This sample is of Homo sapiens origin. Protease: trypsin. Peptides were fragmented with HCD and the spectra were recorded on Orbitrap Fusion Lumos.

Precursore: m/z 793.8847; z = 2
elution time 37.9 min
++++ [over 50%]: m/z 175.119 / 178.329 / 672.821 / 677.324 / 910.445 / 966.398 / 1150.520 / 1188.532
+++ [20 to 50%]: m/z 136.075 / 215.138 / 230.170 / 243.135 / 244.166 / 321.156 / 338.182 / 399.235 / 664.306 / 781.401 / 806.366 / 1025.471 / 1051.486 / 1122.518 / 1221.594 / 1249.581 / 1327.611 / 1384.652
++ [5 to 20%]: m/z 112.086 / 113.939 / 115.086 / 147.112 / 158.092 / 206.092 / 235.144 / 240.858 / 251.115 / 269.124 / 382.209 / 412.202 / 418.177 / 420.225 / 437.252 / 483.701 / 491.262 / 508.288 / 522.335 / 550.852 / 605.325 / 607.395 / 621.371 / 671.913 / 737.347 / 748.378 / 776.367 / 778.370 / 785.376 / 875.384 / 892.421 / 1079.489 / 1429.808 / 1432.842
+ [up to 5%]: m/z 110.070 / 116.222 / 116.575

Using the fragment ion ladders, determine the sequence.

With m/z 793.8847 and charge 2+, the precursor has a neutral mass of 1585.755 Da.

For the y series, read from the C-terminus and start from water plus a proton (19.018):
y1 175.119: +156.101 = R
y2 338.182: +163.063 = Y
y3 437.252: +99.070 = V
y4 508.288: +71.036 = A
y5 621.371: +113.083 = L/I
y6 781.401: +160.030 = C(+57.02)
y7 910.445: +129.044 = E
y8 1025.471: +115.026 = D
y9 1188.532: +163.061 = Y
Mass difference, last y ion to MH+: 398.23 = a stretch that the mass alone does not identify

Series: b; read from: N-terminus; start: a proton (1.007):
b2 243.135: +242.128 = maybe E + L/I; order not shown
b3 399.235: +156.100 = R
b5 677.324: +278.089 = maybe D + Y, or F + M, or M + M(+15.99); order not shown
b6 806.366: +129.042 = E
b7 966.398: +160.032 = C(+57.02)
b8 1079.489: +113.091 = L/I
b9 1150.520: +71.031 = A
b10 1249.581: +99.061 = V
Whole peptide (MH+, less water) minus the last b ion: 319.17 = maybe R + Y; order not shown

Combined: <242.128>RYDEC(+57.02)LAVYR. These steps give only the mass of each gap. L stands for leucine or isoleucine, which have the same mass.

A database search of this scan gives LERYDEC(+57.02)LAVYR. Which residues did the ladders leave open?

Gap 242.128 -> LE (242.127)
Whole peptide: calculated 1585.756 Da, measured 1585.755.

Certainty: almost certain
Marked peaks:
112.086 imm(R-NH3)
136.075 imm(Y)
158.092 y1-NH3+
175.119 y1+
215.138 a2+
243.135 b2+
321.156 y2-NH3+
338.182 y2+
382.209 b3-NH3+
399.235 b3+
420.225 y3-NH3+
437.252 y3+
483.701 b7++
491.262 y4-NH3+
508.288 y4+
621.371 y5+
664.306 y10-NH3++
672.821 y10++
677.324 b5+
737.347 y11++
778.370 a6+
781.401 y6+
785.376 prec-NH3++
806.366 b6+
910.445 y7+
966.398 b7+
1025.471 y8+
1051.486 a8+
1079.489 b8+
1122.518 a9+
1150.520 b9+
1188.532 y9+
1221.594 a10+
1249.581 b10+
1327.611 y10-NH3+